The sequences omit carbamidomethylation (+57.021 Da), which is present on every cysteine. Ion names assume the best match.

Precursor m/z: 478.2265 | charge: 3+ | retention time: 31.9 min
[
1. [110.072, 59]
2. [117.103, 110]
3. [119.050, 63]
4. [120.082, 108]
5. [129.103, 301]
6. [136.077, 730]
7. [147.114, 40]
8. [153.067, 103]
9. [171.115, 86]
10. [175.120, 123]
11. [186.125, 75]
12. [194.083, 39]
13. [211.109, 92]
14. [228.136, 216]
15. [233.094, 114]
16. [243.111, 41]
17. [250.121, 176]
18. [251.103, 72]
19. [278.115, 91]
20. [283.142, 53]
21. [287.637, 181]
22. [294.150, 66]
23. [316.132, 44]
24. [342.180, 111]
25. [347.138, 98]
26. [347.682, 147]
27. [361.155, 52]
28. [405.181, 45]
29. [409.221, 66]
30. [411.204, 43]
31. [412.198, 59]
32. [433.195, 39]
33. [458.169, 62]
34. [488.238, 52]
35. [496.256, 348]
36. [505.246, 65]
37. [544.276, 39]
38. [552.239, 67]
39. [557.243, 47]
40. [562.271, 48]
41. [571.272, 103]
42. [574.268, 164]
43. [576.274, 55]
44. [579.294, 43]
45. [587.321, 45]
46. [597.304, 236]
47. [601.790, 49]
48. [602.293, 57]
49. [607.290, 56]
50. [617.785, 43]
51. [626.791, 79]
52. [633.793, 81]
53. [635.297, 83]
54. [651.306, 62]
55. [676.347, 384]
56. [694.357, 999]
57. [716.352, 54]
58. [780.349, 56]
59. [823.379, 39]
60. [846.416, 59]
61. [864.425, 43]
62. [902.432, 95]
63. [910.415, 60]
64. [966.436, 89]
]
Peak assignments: 175.120 (y1); 409.221 (y3); 496.256 (y4); 597.304 (y5); 694.357 (y6); 347.682 (y6++); 228.136 (b2); 342.180 (b3); 505.246 (b4); 579.294 (y5-H2O); 676.347 (y6-H2O); 823.379 (y7-H2O); 412.198 (y7-H2O++); 864.425 (y8-CH4SO); 910.415 (y8-H2O); 211.109 (b2-NH3); 574.268 (b5-H2O); 233.094 (internal-YS-H2O); 243.111 (internal-QN); 250.121 (internal-NY-CO); 251.103 (internal-YS); 278.115 (internal-NY); 120.082 (imm(F)); 136.077 (imm(Y))
Interpretation: VQNYSM(+15.99)PTSSFR 0.99
Theoretical neutral mass: 1431.6453 Da
Mass error: +8.6 ppm
Measured neutral mass: 1431.658 Da
Stretches of unproven order: V1-Q2, S5-M6, S10-F11

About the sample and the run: The sample material stems from Homo sapiens. The enzyme used for digestion was trypsin. Ion dissociation was performed by HCD.